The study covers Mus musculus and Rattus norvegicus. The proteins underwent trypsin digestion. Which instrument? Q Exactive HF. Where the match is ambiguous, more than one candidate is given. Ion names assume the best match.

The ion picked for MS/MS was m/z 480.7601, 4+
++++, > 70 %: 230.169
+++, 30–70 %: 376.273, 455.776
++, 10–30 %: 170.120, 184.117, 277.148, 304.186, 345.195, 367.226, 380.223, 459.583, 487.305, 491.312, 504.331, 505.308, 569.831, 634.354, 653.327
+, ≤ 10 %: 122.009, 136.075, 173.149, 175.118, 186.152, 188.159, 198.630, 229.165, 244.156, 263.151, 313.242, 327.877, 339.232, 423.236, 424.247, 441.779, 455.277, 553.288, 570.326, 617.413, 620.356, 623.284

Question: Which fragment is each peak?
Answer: 376.27: y1 | 504.33: y2 | 653.33: y3 | 367.23: b1 | 184.12: b1²⁺ | 424.25: b2 | 553.29: b3 | 277.15: b3²⁺ | 455.78: b4²⁺ | 304.19: b4³⁺ | 505.31: b5²⁺ | 569.83: b6²⁺ | 380.22: b6³⁺ | 634.35: b7²⁺ | 423.24: b7³⁺ | 487.31: y2-NH3 | 244.16: y2-NH3²⁺ | 339.23: a1 | 230.17: whole tag

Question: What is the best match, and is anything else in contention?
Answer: [TMT6plex]-HGEK[TMT6plex]VEEC[Methylthio]QK[TMT6plex]
Estimated confidence: 99%
Other candidates: none close

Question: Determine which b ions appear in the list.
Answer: b1, b2, b3, b4, b5, b6 and b7.